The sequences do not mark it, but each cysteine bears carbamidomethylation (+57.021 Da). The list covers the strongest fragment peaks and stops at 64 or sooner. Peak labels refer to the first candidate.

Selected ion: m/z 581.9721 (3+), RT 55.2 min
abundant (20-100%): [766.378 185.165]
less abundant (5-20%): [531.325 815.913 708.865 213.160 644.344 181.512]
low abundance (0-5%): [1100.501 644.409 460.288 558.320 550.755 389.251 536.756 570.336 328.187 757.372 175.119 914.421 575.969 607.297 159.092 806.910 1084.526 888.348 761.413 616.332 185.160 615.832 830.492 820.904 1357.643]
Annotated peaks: 175.119 y1; 389.251 y3; 460.288 y4; 531.325 y5; 644.409 y6; 830.492 y7; 558.320 y9++; 615.832 y10++; 644.344 y11++; 708.865 y12++; 766.378 y13++; 815.913 y14++; 213.160 b2; 328.187 b3; 914.421 b8; 1100.501 b9; 550.755 b9++; 607.297 b10++; 757.372 y13-H2O++; 806.910 y14-H2O++; 185.165 a2; 575.969 precursor-H2O+++; 159.092 W immonium; 616.332 y10++ M+1
Rank 1: LVDEGDREWIAATLR 99%
Modifications: none | Chemical formula: C76H122N22O25 | Error: -0.4 ppm | Bond coverage: 12 of 14 | Neutral mass: 1742.894 Da | Order not fixed by the main ion series: R7-E8, T13-L14

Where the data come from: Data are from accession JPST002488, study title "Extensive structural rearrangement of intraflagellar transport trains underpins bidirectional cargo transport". The biological material was derived from Chlamydomonas reinhardtii. For digestion, trypsin was used. The instrument in this experiment was Orbitrap Eclipse.